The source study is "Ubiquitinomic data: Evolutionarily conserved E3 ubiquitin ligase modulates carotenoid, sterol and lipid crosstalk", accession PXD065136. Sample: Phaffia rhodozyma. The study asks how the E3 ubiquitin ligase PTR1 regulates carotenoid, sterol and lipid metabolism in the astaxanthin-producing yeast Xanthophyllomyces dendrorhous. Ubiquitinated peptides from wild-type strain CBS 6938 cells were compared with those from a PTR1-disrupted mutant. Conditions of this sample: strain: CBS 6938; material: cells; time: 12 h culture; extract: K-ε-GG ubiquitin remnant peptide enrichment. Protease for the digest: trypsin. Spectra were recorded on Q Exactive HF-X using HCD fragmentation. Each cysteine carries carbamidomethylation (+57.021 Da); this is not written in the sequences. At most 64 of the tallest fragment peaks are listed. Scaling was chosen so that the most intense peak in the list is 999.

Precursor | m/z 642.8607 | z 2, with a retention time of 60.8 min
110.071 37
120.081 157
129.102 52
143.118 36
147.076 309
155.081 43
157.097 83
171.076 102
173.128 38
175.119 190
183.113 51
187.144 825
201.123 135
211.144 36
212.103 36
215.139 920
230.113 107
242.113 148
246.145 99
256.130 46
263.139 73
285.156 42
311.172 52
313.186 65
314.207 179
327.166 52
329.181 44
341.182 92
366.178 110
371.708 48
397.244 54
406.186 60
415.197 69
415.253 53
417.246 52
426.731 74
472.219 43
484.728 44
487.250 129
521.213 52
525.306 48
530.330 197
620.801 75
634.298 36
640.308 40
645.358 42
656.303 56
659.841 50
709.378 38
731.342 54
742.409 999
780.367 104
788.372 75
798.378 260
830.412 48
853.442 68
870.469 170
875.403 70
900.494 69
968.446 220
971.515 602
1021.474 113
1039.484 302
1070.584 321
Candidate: TLVTQPDIIER
Estimated confidence: almost certain
Elemental formula: C56H97N15O19; Organism: Phaffia rhodozyma; Neutral mass: 1283.707 Da; Stretches of unproven order: T1-L2, I9-E10
Explained peaks:
  173.128 VT-CO internal
  175.119 y(1)
  183.113 VT-H2O internal
  187.144 a(2)
  201.123 VT internal
  212.103 TQ-H2O internal
  215.139 b(2)
  230.113 TQ internal
  311.172 VTQ-H2O internal
  314.207 b(3)
  327.166 TQP internal
  329.181 VTQ internal
  371.708 y(6)^2
  397.244 b(4)-H2O
  415.253 b(4)
  417.246 y(3)
  426.731 y(7)-H2O^2
  525.306 b(5)-H2O
  530.330 y(4)
  645.358 y(5)
  742.409 y(6)
  853.442 y(7)-NH3
  870.469 y(7)
  971.515 y(8)
  1070.584 y(9)